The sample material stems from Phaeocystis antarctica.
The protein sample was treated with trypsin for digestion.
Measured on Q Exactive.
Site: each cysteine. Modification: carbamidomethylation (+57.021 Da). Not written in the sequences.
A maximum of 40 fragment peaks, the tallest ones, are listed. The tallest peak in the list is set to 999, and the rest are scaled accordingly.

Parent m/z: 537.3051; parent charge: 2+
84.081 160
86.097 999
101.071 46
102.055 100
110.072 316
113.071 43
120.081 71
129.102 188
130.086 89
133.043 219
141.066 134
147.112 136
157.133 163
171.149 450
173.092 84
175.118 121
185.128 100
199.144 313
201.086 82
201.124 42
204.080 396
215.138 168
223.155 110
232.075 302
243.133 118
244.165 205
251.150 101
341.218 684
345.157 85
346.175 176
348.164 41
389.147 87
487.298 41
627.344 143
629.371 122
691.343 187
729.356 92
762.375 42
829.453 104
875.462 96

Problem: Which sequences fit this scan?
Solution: VVLAPM[+15.9949]SVGGK
Certainty: near certain
Runners-up: n/a

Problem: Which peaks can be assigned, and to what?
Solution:
84.081 immonium K-NH3
86.097 immonium L/I
129.102 y1-H2O
130.086 y1-NH3
147.112 y1
171.149 a2
199.144 b2
346.175 y7++
627.344 b6
691.343 y7
762.375 y8
875.462 y9

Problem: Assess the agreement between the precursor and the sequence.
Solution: We calculate m/z 537.3048, so the error is +0.5 ppm.

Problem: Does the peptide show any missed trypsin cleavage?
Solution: No, none.

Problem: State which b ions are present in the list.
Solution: b2 and b6.

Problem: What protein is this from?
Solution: diaminopimelate epimerase (PANT1444_LOCUS12399, A0A7S0ETS4), residues 164 to 174.